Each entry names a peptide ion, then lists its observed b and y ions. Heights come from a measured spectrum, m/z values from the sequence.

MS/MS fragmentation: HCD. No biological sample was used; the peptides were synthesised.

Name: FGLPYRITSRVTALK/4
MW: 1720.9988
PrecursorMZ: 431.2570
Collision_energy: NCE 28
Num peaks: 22
147.113 13 y1
205.097 10 b2
260.197 1 y2
318.181 2 b3
331.234 1 y3
382.244 1 y10+++
387.745 1 y7++
430.915 1 b11+++
432.282 1 y4
436.598 1 y11+++
438.269 1 y8++
464.598 1 b12+++
468.949 82 y12+++
488.277 1 b13+++
494.811 1 y9++
506.644 23 y13+++
525.651 100 y14+++
531.350 1 y5
654.393 1 y11++
696.393 1 b12++
702.920 22 y12++
731.912 2 b13++

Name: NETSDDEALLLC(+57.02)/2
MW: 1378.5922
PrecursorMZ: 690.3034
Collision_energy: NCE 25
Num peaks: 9
179.048 100 y1
292.133 66 y2
405.217 14 y3
518.301 4 y4
547.199 3 b5
862.306 11 b8
975.390 26 b9
1088.474 22 b10
1201.558 4 b11

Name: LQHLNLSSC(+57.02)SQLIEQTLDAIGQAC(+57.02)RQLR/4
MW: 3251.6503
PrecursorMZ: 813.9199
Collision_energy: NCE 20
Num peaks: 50
242.150 2 b2
379.209 1 b3
403.730 2 b7++
447.246 1 b8++
466.248 1 y7++
492.293 2 b4
494.759 4 y8++
527.261 2 b9++
543.955 2 y14+++
551.301 2 y9++
570.777 6 b10++
586.819 4 y10++
586.969 2 y15+++
606.336 3 b5
624.663 6 y16+++
634.806 32 b11++
644.333 13 y11++
662.358 8 y17+++
691.348 57 b12++
700.875 17 y12++
705.044 4 y18+++
719.420 8 b6
734.055 4 y19+++
747.890 22 b13++
751.399 25 y13++
787.398 7 y20+++
803.430 3 y6
806.452 8 b7
812.412 13 b14++
815.428 36 y14++
845.420 4 y22+++
876.441 6 b15++
879.949 100 y15++
893.484 3 b8
926.965 5 b16++
936.491 93 y16++
983.507 1 b17++
993.033 37 y17++
1004.510 2 y26+++
1053.515 4 b9
1057.063 8 y18++
1100.579 10 y19++
1101.595 5 y9
1140.547 3 b10
1180.594 1 y20++
1224.110 2 y21++
1225.621 1 b22++
1268.605 7 b11
1381.689 4 b12
1494.773 2 b13

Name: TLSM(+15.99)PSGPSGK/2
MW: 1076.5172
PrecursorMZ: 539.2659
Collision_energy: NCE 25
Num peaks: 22
147.113 1 y1
204.134 3 y2
215.139 54 b2
291.166 1 y3
302.171 11 b3
315.166 2 y7++
388.219 3 y4
388.684 6 y8++
432.200 66 y9++
445.241 5 y5
449.206 15 b4
488.742 10 y10++
532.273 3 y6
546.259 1 b5
629.325 100 y7
633.291 1 b6
690.313 1 b7
776.361 12 y8
863.393 86 y9
874.398 1 b9
931.419 1 b10
976.477 1 y10

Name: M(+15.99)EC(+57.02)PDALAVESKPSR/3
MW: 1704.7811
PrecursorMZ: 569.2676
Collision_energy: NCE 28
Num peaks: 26
175.119 1 y1
277.085 13 b2
287.669 2 y5++
352.190 3 y6++
359.204 13 y3
401.725 7 y7++
437.116 19 b3
437.243 6 y8++
487.299 4 y4
493.785 2 y9++
529.304 7 y10++
574.331 14 y5
586.817 8 y11++
635.344 100 y12++
703.373 22 y6
715.359 49 y13++
720.233 5 b6
779.880 8 y14++
802.442 17 y7
833.317 4 b7
873.479 16 y8
904.354 5 b8
986.563 4 y9
1057.600 3 y10
1172.627 1 y11
1269.680 2 y12

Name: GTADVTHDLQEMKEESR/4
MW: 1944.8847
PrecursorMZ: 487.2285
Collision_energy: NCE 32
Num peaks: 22
159.076 40 b2
175.119 34 y1
262.151 32 y2
324.669 5 y5++
390.189 35 y6++
391.194 17 y3
467.886 48 y11+++
501.568 48 y12+++
520.236 65 y4
534.591 36 y13+++
572.933 63 y14+++
575.282 19 y9++
596.612 100 y15+++
632.796 42 y10++
648.331 48 y5
701.325 64 y11++
751.849 73 y12++
779.372 31 y6
858.896 5 y14++
908.414 19 y7
1149.557 7 y9
1264.584 7 y10

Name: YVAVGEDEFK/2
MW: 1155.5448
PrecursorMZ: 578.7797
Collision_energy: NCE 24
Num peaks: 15
147.113 6 y1
263.139 76 b2
294.181 3 y2
334.176 40 b3
423.224 3 y3
433.245 9 b4
447.714 3 y8++
490.266 2 b5
497.248 3 y9++
619.309 2 b6
667.293 3 y5
724.315 44 y6
823.383 23 y7
894.420 100 y8
993.489 3 y9

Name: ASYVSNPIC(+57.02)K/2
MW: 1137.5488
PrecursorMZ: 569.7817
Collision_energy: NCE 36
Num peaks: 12
147.113 11 y1
159.076 12 b2
307.143 82 y2
322.140 13 b3
420.228 5 y3
421.208 2 b4
517.280 99 y4
631.323 19 y5
718.355 100 y6
817.424 53 y7
980.487 11 y8
1067.519 3 y9

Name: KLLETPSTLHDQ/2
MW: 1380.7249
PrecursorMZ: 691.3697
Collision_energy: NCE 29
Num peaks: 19
147.076 100 y1
242.186 10 b2
262.103 11 y2
355.270 10 b3
399.162 29 y3
484.313 7 b4
512.246 5 y4
560.822 13 b10++
585.361 7 b5
613.294 4 y5
618.335 37 b11++
700.326 4 y6
797.379 41 y7
898.427 20 y8
983.577 12 b9
1027.469 14 y9
1120.636 5 b10
1140.553 26 y10
1253.637 12 y11

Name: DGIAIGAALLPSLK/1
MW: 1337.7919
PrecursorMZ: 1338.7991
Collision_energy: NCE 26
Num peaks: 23
260.197 1 y2
286.140 1 b3
347.229 1 y3
357.177 6 b4
444.282 81 y4
470.261 7 b5
527.282 3 b6
557.366 29 y5
598.320 14 b7
669.357 59 b8
670.450 19 y6
741.487 13 y7
782.441 100 b9
812.524 5 y8
869.545 20 y9
895.525 66 b10
982.630 8 y10
992.578 2 b11
1053.667 6 y11
1079.609 3 b12
1166.751 1 y12
1192.694 4 b13
1223.772 22 y13